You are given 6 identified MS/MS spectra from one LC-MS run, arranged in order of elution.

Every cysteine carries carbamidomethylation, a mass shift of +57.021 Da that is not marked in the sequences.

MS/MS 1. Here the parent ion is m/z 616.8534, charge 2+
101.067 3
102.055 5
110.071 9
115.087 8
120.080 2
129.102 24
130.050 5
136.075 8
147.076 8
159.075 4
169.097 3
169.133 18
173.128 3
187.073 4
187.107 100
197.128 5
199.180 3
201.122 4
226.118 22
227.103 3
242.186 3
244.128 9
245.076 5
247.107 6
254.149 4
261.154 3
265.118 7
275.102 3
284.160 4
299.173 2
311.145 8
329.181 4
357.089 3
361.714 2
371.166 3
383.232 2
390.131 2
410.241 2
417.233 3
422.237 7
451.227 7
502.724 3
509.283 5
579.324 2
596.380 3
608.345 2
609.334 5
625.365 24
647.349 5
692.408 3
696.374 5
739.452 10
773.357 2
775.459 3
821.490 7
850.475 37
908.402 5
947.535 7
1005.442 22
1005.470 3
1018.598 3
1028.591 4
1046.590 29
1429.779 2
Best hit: GTLKPQPQPVPA, 99%
Precursor error: -0.2 ppm
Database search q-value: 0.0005
Peak assignments: b2 (159.075); y2-H2O (169.097); internal-PV-CO (169.133); y2 (187.107); internal-PV (197.128); internal-PQ (226.118); internal-LK (242.186); b3-H2O (254.149); b7²⁺ (361.714); y4 (383.232); b8-NH3²⁺ (417.233); internal-PQPV (422.237); internal-PQPQ (451.227); y6 (608.345); b6 (625.365); internal-PQPQPV (647.349); b8 (850.475); b9 (947.535); a10 (1018.598); b10-H2O (1028.591); b10 (1046.590)

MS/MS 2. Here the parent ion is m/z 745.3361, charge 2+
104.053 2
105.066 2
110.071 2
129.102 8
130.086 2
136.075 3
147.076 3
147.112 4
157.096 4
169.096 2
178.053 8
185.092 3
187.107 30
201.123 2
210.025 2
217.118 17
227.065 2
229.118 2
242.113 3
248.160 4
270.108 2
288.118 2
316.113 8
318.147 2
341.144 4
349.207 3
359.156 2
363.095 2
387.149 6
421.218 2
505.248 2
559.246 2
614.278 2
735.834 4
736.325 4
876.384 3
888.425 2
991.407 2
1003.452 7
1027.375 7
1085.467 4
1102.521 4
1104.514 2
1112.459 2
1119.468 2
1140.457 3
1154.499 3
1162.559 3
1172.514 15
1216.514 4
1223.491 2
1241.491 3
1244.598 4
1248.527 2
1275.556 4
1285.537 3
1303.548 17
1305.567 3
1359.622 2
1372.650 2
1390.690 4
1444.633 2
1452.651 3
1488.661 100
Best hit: SPGGSIDSRDAEMPA, 99%
Precursor error: +4.1 ppm
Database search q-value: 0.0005
Peak assignments: imm M (104.053); a2 (157.096); y2-H2O (169.096); b2 (185.092); y2 (187.107); b3 (242.113); internal-DAE (316.113); y3 (318.147); b7 (614.278); precursor-H2O²⁺ (736.325); y8 (876.384); y9 (991.407); b12-H2O (1154.499); b12 (1172.514); a13 (1275.556); b13-H2O (1285.537); b13 (1303.548); y13 (1305.567)

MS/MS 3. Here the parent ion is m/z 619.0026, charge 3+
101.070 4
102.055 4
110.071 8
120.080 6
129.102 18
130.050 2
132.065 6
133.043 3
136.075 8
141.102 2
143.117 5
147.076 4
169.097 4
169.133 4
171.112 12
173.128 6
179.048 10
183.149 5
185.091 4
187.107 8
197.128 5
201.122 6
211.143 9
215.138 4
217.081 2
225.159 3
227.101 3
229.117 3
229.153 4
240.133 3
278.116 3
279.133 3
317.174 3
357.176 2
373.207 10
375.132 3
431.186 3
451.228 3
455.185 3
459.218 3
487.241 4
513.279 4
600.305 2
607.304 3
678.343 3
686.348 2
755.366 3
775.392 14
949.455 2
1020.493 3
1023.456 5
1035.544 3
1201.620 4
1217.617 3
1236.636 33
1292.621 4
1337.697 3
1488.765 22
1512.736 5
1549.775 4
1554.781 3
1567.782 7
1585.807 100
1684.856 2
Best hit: VAVPPVGSKASSPATSSQGK, 90%
Precursor error: +0.7 ppm
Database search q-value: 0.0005
Peak assignments: imm Q (101.070); y1-H2O (129.102); internal-PA-CO (141.102); a2 (143.117); internal-PA (169.097); internal-VP-CO (169.133); b2 (171.112); internal-SP (185.091); y2-NH3 (187.107); internal-VP (197.128); internal-SPAT (357.176); y6 (607.304); y7 (678.343); y8 (775.392); y10 (949.455); y11 (1020.493); y13-H2O (1217.617); y14 (1292.621); y16 (1488.765); y17-H2O (1567.782); y17 (1585.807); y18 (1684.856)

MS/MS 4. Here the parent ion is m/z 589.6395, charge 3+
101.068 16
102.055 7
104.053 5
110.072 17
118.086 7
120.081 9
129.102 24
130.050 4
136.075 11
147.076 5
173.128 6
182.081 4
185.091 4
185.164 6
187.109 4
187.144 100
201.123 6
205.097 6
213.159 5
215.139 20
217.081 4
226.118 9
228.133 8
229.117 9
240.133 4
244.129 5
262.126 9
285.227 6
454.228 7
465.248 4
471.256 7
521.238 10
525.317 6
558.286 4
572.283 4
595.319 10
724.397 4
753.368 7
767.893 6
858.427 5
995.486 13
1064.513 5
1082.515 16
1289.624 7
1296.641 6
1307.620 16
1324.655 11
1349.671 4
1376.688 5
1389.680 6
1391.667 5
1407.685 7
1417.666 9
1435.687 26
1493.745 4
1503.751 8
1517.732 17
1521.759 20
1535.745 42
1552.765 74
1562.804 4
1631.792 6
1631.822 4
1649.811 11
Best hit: TISEEERKVHSPQQV, 90%
Precursor error: +0.4 ppm
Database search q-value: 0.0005
Peak assignments: imm E (102.055); imm H (110.072); y1 (118.086); internal-IS-CO (173.128); internal-SP (185.091); a2 (187.144); internal-IS (201.123); b2 (215.139); internal-SE (217.081); internal-PQ (226.118); y2-H2O (228.133); y2-NH3 (229.117); y4-NH3 (454.228); y4 (471.256); y5 (558.286); y10-H2O²⁺ (595.319); y13-H2O²⁺ (767.893); b11 (1296.641); b12-NH3 (1376.688); b13-H2O (1503.751); b13 (1521.759); y13-NH3 (1535.745); y13 (1552.765); b14-H2O (1631.822); b14 (1649.811)

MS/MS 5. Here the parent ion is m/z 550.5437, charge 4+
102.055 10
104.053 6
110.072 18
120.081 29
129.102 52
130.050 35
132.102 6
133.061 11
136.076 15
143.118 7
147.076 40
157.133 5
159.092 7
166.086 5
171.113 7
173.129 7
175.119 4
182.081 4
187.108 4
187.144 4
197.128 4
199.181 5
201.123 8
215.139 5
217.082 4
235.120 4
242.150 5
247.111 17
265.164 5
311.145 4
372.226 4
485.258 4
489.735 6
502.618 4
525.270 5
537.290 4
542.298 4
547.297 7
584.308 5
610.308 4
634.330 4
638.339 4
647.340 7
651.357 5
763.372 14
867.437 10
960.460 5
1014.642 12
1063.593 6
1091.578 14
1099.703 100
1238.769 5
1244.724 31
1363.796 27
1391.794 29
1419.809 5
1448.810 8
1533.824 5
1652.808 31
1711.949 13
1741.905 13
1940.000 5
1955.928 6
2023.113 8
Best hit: KRDFTDSQLQEGKHVIGLQ, 90%
Precursor error: +0.6 ppm
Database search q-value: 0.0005
Peak assignments: imm E (102.055); imm H (110.072); imm F (120.081); y1-NH3 (130.050); y1 (147.076); y2-H2O (242.150); b8²⁺ (489.735); b4 (547.297); b10²⁺ (610.308); b17³⁺ (647.340); b6 (763.372); b8-H2O (960.460); y10-NH3 (1091.578); b14-H2O (1652.808); b17 (1940.000)

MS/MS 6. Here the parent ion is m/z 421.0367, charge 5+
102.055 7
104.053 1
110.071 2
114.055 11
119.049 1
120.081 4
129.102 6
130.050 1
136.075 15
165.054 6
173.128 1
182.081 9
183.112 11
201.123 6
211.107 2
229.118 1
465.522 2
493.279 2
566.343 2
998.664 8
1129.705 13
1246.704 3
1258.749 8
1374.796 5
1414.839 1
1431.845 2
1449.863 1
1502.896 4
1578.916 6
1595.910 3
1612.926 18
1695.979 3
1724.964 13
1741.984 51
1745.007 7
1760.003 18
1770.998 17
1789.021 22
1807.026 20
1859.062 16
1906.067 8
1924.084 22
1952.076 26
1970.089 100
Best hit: (ac)-AEVEQKKKRTFRKFTY, 90%
Precursor error: -0.4 ppm
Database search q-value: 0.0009
Peak assignments: imm E (102.055); b1 (114.055); imm F (120.081); imm Y (136.075); y1 (182.081); internal-EV-CO (201.123); internal-EV-H2O (211.107); internal-EV (229.118); y9 (1246.704); y10 (1374.796); y11 (1502.896); y13-H2O (1741.984); y13 (1760.003); y14 (1859.062); y15-H2O (1970.089)

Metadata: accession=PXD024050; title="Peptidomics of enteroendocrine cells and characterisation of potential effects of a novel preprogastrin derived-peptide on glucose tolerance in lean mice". The sample derives from Mus musculus. No protease step here; the peptides were measured undigested. What were the spectra measured on? Q Exactive.